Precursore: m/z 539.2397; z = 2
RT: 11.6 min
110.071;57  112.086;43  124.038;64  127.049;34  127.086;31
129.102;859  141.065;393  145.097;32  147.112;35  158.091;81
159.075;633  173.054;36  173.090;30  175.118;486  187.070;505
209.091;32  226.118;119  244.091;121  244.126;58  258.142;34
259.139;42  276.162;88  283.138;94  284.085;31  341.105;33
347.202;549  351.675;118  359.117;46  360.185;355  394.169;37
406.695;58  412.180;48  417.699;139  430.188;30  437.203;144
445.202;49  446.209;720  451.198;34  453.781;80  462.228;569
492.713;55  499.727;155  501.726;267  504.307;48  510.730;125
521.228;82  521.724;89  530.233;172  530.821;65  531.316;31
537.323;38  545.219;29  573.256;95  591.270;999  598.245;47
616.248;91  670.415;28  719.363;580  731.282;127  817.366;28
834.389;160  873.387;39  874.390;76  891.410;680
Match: GEGDKEDATR
Confidence: high
Could also be: none
Calculated mass: 1076.4734 Da
Mass error: -8.0 ppm
Backbone bonds with an ion: 9 of 9
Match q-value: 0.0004
Protein: DnaJ homolog subfamily C member 9 (DNAJC9, Q8WXX5)
Protein's organism: Homo sapiens
Peak annotations: 112.086 immonium R-17, 145.097 internal-AT-28, 158.091 y1-17, 159.075 a2, 173.054 internal-GD, 173.090 internal-AT, 175.118 y1, 187.070 b2, 244.091 b3, 244.126 internal-DK, 258.142 internal-KE, 259.139 y2-17, 276.162 y2, 341.105 b4-18, 347.202 y3, 351.675 y6-17^2, 359.117 b4, 360.185 y6^2, 417.699 y7^2, 430.188 internal-EGDK, 437.203 y8-18^2, 445.202 y4-17, 446.209 y8^2, 462.228 y4, 501.726 y9-18^2, 510.730 y9^2, 530.233 precursor-18^2, 573.256 y5-18, 591.270 y5, 598.245 b6-18, 616.248 b6, 719.363 y6, 731.282 b7, 817.366 y7-17, 834.389 y7, 874.390 y8-17, 891.410 y8

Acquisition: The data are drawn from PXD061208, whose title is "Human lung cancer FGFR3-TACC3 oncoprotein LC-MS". Sample origin: Homo sapiens. Conditions of this sample: strain: A549; material: cell lysate immunoprecipitate; genotype: FGFR3 overexpression; extract: anti-FLAG immunoprecipitation. Enzyme used for proteolysis: trypsin. Acquisition details: instrument Orbitrap Exploris 480, fragmentation HCD.